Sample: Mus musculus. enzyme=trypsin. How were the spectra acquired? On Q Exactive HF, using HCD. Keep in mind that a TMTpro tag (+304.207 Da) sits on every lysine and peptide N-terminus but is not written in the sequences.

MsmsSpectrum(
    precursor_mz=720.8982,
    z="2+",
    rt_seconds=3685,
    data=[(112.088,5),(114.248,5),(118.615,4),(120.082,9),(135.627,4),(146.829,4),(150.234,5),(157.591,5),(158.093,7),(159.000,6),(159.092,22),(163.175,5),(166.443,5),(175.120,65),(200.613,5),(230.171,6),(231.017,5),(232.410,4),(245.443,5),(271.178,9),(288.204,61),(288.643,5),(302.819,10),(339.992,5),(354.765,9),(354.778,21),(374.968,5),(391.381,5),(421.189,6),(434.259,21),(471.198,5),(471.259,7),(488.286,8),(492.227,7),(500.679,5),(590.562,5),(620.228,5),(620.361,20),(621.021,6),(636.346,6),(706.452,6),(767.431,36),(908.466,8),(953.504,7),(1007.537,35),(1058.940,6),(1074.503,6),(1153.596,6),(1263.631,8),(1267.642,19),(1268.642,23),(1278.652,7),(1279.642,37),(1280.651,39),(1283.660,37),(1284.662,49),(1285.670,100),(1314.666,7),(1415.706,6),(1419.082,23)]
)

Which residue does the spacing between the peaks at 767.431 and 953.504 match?
Gap: 186.073 | Match: tryptophan (W) | Residue mass: 186.079

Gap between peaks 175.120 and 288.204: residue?
For a gap of 113.084, the match is leucine or isoleucine (L/I), with residue mass 113.084.

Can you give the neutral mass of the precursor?
Subtract 1.00728 from the m/z and multiply the result by 2: 1439.782 Da.

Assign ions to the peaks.
175.120 y1 +R; 288.204 y2 +L; 488.286 y4 +AE; 908.466 y7 +SFW; 1007.537 y8 +V; 434.259 b1 +E; 620.361 b3 +VS; 767.431 b4 +F; 953.504 b5 +W; 1153.596 b7 +AE; 158.093 y1-NH3; 271.178 y2-NH3; 471.259 y4-NH3; 421.189 SFW internal; 492.227 SFWA internal; 112.088 immonium R-NH3; 120.082 immonium F; 159.092 immonium W

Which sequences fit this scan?
EVSFWAELR - very strong, 99%

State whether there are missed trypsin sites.
The peptide contains none.

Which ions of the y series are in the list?
y1, y2, y4, y7 and y8.